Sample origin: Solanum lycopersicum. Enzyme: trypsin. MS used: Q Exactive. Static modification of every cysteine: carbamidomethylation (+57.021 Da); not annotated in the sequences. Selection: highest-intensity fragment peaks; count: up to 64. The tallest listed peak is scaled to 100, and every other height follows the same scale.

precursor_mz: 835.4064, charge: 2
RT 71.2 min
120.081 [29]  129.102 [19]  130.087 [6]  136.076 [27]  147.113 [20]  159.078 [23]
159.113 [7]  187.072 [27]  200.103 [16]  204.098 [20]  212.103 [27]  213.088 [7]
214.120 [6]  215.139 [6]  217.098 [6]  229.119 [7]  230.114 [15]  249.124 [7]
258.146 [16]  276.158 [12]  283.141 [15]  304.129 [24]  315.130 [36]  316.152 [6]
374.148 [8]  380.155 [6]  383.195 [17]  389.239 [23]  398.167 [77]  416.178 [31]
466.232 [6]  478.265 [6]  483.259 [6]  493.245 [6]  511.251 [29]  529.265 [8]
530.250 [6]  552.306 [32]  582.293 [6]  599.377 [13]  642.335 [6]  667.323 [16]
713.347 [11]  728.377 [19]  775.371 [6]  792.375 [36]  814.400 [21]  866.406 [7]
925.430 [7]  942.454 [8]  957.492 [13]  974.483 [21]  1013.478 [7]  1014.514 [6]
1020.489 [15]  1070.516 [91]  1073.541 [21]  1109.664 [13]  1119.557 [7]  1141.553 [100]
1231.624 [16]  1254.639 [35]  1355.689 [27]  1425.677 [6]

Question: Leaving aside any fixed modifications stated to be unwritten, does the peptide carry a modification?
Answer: No modification to report.

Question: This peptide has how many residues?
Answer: 15 residues.

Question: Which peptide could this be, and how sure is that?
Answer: DAQTLAGAQFDYLEK, secure, 99%

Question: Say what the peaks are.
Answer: 147.113 (y1), 276.158 (y2), 389.239 (y3), 552.306 (y4), 667.323 (y5), 814.400 (y6), 942.454 (y7), 1070.516 (y9), 1141.553 (y10), 1254.639 (y11), 1355.689 (y12), 187.072 (b2), 315.130 (b3), 416.178 (b4), 529.265 (b5), 129.102 (y1-H2O), 130.087 (y1-NH3), 258.146 (y2-H2O), 925.430 (y7-NH3), 398.167 (b4-H2O), 511.251 (b5-H2O), 582.293 (b6-H2O), 159.078 (a2), 200.103 (int(AQ)), 212.103 (int(QT-H2O)), 215.139 (int(TL)), 230.114 (int(QT)), 120.081 (immonium F), 136.076 (immonium Y)

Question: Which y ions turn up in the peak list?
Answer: y1, y2, y3, y4, y5, y6, y7, y9, y10, y11 and y12.

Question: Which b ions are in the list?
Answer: b2, b3, b4 and b5.

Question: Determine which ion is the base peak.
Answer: For m/z 1141.553, the assignment is y10: the last 10 residues (AGAQFDYLEK), charge 1+.

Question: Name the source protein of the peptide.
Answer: glutathione transferase (A0A3Q7HVQ8), residues 140 to 154.